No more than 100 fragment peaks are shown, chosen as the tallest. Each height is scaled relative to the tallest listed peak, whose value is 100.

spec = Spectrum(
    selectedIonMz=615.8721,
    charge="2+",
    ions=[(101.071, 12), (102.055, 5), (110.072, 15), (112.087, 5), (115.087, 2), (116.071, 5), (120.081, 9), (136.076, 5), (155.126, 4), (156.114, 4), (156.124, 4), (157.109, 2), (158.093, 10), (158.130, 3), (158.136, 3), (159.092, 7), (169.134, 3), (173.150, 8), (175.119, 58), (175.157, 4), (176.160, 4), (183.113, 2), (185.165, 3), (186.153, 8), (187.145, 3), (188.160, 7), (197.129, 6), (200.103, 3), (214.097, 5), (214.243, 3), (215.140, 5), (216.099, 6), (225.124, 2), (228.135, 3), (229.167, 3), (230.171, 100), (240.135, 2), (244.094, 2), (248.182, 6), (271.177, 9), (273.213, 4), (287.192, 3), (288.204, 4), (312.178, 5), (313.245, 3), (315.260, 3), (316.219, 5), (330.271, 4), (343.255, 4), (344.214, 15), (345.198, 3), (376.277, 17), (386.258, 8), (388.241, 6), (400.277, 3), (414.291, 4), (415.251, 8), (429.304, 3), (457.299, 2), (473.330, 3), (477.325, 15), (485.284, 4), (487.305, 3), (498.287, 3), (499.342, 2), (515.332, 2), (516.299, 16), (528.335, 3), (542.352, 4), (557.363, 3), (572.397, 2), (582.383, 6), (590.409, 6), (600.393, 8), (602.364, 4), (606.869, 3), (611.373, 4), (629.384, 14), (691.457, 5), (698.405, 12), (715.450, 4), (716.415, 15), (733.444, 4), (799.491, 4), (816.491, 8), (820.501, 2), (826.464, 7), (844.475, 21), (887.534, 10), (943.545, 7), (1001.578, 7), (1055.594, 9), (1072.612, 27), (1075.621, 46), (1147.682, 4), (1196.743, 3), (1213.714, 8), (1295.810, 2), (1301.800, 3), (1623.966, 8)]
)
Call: (tmt)-NATLSQVLR
Assignment confidence: 99%
Modifications: a TMT 6/10/11-plex tag on the N-terminus | Theoretical neutral mass: 1229.7295 Da | Share of listed intensity explained: 46% | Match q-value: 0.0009 | Protein match: Protein FAM114A2 (FAM114A2, Q9NRY5)
Annotated peaks:
- y_1+ +R, 175.119
- y_2+ +L, 288.204
- y_4+ +QV, 515.332
- y_5+ +S, 602.364
- y_6+ +L, 715.450
- y_7+ +T, 816.491
- y_8+ +A, 887.534
- b_1+ +(tmt)-N, 344.214
- b_2+ +A, 415.251
- b_3+ +T, 516.299
- b_4+ +L, 629.384
- b_5+ +S, 716.415
- b_6+ +Q, 844.475
- b_7+ +V, 943.545
- y_1-H2O+, 157.109
- y_1-NH3+, 158.093
- y_2-NH3+, 271.177
- b_3-H2O+, 498.287
- b_4-H2O+, 611.373
- b_5-H2O+, 698.405
- b_6-H2O+, 826.464
- a_1+, 316.219
- precursor-H2O++, 606.869
- imm(Q), 101.071
- imm(R-NH3), 112.087
- whole tag, 230.171

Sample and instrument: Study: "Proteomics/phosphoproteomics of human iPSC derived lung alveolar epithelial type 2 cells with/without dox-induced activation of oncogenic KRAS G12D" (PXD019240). The sample was taken from Homo sapiens. Experimental condition: strain: iPSC line with NKX2-1 GFP and SFTPC tdTomato reporters; material: iPSC-derived alveolar epithelial type 2 cells; genotype: doxycycline-inducible KRAS G12D in AAVS1; extract: whole proteome; tmt mix: doxycycline vs vehicle. Proteolysis was carried out with trypsin. Mass spectrometer used: Q Exactive HF-X. Where isotope peaks gave a fragment's charge, it was converted to its singly charged m/z.